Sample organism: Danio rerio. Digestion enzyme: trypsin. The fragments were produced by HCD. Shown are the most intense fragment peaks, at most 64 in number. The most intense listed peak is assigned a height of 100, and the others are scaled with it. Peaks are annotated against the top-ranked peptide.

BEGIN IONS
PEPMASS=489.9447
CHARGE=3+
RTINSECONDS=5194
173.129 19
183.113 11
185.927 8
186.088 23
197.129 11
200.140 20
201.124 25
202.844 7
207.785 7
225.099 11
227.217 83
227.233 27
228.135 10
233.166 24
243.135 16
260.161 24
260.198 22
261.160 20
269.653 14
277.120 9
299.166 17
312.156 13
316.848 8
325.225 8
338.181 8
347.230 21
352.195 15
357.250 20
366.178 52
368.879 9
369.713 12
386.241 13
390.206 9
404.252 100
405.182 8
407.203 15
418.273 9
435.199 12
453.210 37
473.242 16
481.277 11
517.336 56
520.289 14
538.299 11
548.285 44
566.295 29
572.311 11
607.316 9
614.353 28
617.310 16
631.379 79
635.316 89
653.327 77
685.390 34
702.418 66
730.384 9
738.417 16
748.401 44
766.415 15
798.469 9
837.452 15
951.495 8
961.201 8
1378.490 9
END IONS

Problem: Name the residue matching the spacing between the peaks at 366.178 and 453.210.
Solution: Gap 87.032: serine (S), residue mass 87.032.

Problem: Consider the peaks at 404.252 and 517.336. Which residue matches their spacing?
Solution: A difference of 113.084 is observed; it matches leucine or isoleucine (L/I), residue mass 113.084.

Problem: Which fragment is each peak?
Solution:
ion	m/z
y2	260.20
y3	347.23
y4	404.25
y5	517.34
y6	631.38
y7	702.42
b3	366.18
b4	453.21
b5	566.30
b6	653.33
b7	766.42
b8	837.45
b9	951.50
y4-H2O	386.24
y6-NH3	614.35
y7-NH3	685.39
y8-NH3	798.47
b4-H2O	435.20
b5-H2O	548.29
b6-H2O	635.32
b7-H2O	748.40
a2	201.12
a3	338.18
a5	538.30
a7	738.42
internal-AN	186.09
internal-NL-CO	200.14
internal-HS	225.10
internal-NL	228.14

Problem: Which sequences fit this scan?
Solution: DLHSLSLANLGSLK (confidence 99%)